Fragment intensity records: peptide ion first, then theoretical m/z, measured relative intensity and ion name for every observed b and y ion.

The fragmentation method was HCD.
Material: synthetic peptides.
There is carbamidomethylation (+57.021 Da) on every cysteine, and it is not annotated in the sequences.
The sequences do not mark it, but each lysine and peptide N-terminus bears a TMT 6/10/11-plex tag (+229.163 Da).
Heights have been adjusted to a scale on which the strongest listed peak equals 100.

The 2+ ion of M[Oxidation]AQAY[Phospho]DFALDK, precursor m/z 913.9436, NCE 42
376.2757 100% (y1)
491.3027 23% (y2)
604.3867 14% (y3)
377.2056 13% (b1)
822.4922 13% (y5)
675.4238 11% (y4)
448.2427 5% (b2)
937.5192 4% (y6)
576.3013 3% (b3)
647.3384 2% (b4)
1251.5859 2% (y8)
1005.3950 1% (b6)
1180.5488 1% (y7)

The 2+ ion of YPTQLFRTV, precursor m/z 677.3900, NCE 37
393.2336 100% (b1)
961.5466 95% (y8)
719.3926 39% (b4)
832.4766 29% (b5)
568.3267 23% (b7(2+))
219.1339 11% (y2)
591.3340 11% (b3)
864.4938 10% (y7)
979.5450 8% (b6)
763.4461 7% (y6)
618.8505 6% (b8(2+))
635.3875 6% (y5)
522.3035 5% (y4)
375.2350 4% (y3)
490.2863 3% (b2)
481.2769 2% (y8(2+))
118.0863 1% (y1)

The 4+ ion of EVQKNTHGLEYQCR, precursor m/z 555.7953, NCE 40
925.4196 100% (y7)
579.8478 97% (b6(2+))
529.3240 91% (b5(2+))
175.1190 84% (y1)
472.3025 57% (b4(2+))
626.2715 53% (y4)
755.3141 52% (y5)
451.5944 30% (b8(3+))
868.3982 28% (y6)
458.2812 27% (b2)
359.2128 21% (b1)
463.2082 18% (y3)
432.5872 13% (b7(3+))
335.1496 12% (y2)
1062.4785 12% (y8)
586.3398 11% (b3)
648.3773 9% (b7(2+))
676.8880 7% (b8(2+))
531.7429 6% (y8(2+))
489.2891 4% (b9(3+))
682.6875 3% (b13(3+))
797.9513 3% (b10(2+))
733.4300 2% (b9(2+))
313.6394 1% (y4(2+))

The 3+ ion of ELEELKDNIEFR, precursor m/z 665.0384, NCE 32
836.4639 100% (b10(2+))
322.1874 75% (y2)
658.3791 50% (b7(2+))
678.3569 25% (y5)
715.4006 25% (b8(2+))
771.9426 25% (b9(2+))
175.1190 12% (y1)
632.3666 12% (y8(2+))
817.9512 12% (y11(2+))
909.9981 12% (b11(2+))

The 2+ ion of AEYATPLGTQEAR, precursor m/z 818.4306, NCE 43
430.2499 100% (b2)
246.1561 68% (y2)
175.1190 65% (y1)
593.3132 65% (b3)
664.3503 59% (b4)
301.2073 55% (b1)
765.3980 51% (b5)
871.4632 27% (y8)
1206.6113 12% (y11)
661.3264 10% (y6)
375.1987 7% (y3)
503.2572 7% (y4)
1043.5480 7% (y10)
972.5109 6% (y9)
1335.6539 5% (y12)
774.4105 4% (y7)
975.5349 4% (b7)
604.3049 3% (y5)
1032.5563 3% (b8)
1461.7423 3% (b12)
862.4508 2% (b6)

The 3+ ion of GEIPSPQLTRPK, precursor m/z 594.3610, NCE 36
626.8824 100% (y9(2+))
473.3285 89% (y2)
529.3184 80% (b3)
713.4031 78% (b5)
416.2343 65% (b2)
1252.7574 59% (y9)
683.4244 33% (y10(2+))
534.8400 27% (y7(2+))
938.5145 21% (b7)
654.8773 20% (b10(2+))
1068.6727 17% (y7)
376.2757 15% (y1)
1155.7047 11% (y8)
578.3560 9% (y8(2+))
287.1917 8% (b1)
626.3711 8% (b4)
843.5613 7% (y5)
747.9457 6% (y11(2+))
237.1679 4% (y2(2+))
730.4773 4% (y4)
365.7423 3% (y4(2+))
703.4037 3% (b11(2+))
1152.6462 3% (b9)
315.2184 2% (y3(2+))
422.2843 2% (y5(2+))
629.4296 2% (y3)
971.6199 2% (y6)